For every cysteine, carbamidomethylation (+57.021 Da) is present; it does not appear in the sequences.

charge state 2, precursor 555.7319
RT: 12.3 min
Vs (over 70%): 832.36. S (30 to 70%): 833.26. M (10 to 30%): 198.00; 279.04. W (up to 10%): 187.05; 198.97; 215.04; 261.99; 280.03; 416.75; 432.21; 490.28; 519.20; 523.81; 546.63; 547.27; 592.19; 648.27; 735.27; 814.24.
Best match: MM[+15.9949]PSESGAER 95%
Calculated monoisotopic mass: 1109.4481 Da
Precursor mass error: +1.0 ppm
Bonds covered: 4 of 9
Order not fixed by the main ion series: P3-E5, G7-R10
Matched peaks: 432.21 (y4), 519.20 (y5), 832.36 (y8), 416.75 (y8++), 490.28 (y9++), 279.04 (b2), 592.19 (b5), 261.99 (b2-NH3), 546.63 (precursor-H2O++), 833.26 (y8 M+1)

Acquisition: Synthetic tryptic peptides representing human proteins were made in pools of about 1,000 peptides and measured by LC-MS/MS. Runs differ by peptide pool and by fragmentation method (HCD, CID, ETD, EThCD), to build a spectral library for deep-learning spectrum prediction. The sample: run type: standard; material: synthetic tryptic peptide pool. MS/MS on Orbitrap Fusion ETD, fragmentation by CID. Fragment m/z values are accurate only to about 0.5. These are synthetic peptides, not a digest.